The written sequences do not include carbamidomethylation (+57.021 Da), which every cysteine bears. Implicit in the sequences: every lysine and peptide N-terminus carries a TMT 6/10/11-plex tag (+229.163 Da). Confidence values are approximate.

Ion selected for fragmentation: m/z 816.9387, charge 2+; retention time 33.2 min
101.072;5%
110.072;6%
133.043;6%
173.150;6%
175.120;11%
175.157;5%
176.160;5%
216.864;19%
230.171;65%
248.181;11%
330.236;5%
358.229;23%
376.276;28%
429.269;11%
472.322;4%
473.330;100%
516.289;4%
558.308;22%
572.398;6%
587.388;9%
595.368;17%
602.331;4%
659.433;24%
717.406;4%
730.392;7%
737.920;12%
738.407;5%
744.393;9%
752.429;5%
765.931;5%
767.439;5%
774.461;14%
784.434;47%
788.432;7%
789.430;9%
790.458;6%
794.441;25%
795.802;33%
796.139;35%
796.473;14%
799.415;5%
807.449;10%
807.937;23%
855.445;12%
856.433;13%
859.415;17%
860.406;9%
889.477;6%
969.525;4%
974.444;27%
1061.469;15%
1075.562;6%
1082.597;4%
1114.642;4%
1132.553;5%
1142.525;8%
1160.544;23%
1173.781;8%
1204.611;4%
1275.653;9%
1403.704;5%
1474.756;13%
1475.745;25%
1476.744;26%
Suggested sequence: QAEWDDSVPK
Conf.: 0.99
Chemical formula: C67[13C]8H115N15[15N]2O23
Calculated mass: 1631.8561 Da
Error: +4.1 ppm
Matched intensity: 49%
Backbone bonds with an ion: 9 of 9
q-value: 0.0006
Protein match: Phosphatidylethanolamine-binding protein 1 (Pebp1, P31044)
Location: 170-179
Protein's organism: Rattus norvegicus
Observed mass: 1631.863 Da
Cleavage: one end was not made by the enzyme
Marked peaks: Q immonium (101.07), cleaved tag (230.17), a1 (330.24), b1 (358.23), y1 (376.28), b2 (429.27), y2 (473.33), b3 (558.31), y3 (572.40), y4 (659.43), b4 (744.39), y5 (774.46), precursor-H2O^2 (807.94), b5 (859.42), y6 (889.48), b6 (974.44), b7 (1061.47), y7 (1075.56), a8 (1132.55), b8-H2O (1142.53), b8 (1160.54), y8 (1204.61), y9 (1275.65)

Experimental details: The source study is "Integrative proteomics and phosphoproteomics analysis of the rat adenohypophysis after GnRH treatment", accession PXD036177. The origin of the sample is Rattus norvegicus. Sample details: material: adenohypophysis; multiplexed conditions: negative control and GnRH (gonadorelin) treated. The peptides result from digestion with trypsin. The mass spectrometer used was Q Exactive HF, with HCD as the fragmentation method.